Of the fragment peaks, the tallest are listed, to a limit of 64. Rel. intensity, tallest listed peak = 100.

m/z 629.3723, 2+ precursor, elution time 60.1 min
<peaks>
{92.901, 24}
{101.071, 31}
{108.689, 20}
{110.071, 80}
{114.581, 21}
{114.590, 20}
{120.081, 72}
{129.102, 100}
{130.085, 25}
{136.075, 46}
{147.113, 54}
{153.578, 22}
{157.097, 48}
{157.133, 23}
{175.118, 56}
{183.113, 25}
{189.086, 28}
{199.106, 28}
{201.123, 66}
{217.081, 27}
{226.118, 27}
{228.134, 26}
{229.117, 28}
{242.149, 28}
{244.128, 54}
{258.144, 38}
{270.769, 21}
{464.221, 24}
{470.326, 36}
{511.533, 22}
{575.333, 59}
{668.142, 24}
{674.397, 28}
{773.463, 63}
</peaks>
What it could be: {"VGSLQVVLSVEK": 0.99}
Mods: none
Error: -3.1 ppm
Explained intensity: 41%
Bonds covered: 6 of 11
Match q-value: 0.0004
Taxon: Nitrospira moscoviensis
Stretches of unproven order: V1-G2, L4-Q5, L8-E11
Marked peaks:
101.071	Imm-Q
129.102	a2
130.085	y1-NH3
147.113	y1
157.097	b2
226.118	b3-H2O
244.128	b3
258.144	y2-H2O
575.333	y5
674.397	y6
773.463	y7

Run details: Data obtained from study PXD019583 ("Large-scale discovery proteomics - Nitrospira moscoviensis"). The sample comes from Nitrospira moscoviensis. Experimental condition: run type: fraction series; strain: M-1; genome: NZ_CP011801.1; material: cells; medium: NOB mineral salts medium with nitrite; setting: membrane bioreactor, steady state; extract: soluble protein fraction, high pH reversed-phase fractionated; fraction: high pH fraction 8. Digest: trypsin. The mass spectrometer was Q Exactive.